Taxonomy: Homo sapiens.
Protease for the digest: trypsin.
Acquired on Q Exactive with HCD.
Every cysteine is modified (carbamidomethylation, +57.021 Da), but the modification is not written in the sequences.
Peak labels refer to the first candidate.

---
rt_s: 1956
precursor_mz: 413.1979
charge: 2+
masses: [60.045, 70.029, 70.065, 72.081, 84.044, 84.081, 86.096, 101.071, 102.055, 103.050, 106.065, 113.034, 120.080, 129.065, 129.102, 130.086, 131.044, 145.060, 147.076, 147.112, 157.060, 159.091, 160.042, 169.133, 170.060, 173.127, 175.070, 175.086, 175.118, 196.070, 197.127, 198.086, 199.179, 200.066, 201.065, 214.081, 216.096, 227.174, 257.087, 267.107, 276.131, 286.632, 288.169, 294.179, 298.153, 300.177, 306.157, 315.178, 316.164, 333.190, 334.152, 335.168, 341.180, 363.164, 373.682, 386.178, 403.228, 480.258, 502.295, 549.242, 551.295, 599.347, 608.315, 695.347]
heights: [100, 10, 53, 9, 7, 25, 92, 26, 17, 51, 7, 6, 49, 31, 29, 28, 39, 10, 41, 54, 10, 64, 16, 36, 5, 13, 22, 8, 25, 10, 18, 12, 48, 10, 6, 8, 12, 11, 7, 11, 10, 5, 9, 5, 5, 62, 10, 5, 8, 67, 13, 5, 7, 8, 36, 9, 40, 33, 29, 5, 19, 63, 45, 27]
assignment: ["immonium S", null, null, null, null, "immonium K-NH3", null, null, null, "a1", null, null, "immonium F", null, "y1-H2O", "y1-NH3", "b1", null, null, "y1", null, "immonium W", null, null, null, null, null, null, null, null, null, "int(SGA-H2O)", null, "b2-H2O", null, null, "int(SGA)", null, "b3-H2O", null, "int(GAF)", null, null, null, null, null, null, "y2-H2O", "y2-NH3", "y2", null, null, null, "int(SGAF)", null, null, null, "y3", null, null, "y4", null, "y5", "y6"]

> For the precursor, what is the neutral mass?
Evaluating 2 × (m/z − 1.00728) gives 824.381 Da.

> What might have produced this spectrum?
[Carbamyl]-SSGAFWK (0.90)

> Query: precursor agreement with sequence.
Calculated m/z: 413.1981; error: -0.6 ppm.

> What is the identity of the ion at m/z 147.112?
m/z 147.112 corresponds to y1, i.e. the last residue (K), charge 1+.

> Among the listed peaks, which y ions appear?
y1, y2, y3, y4, y5 and y6.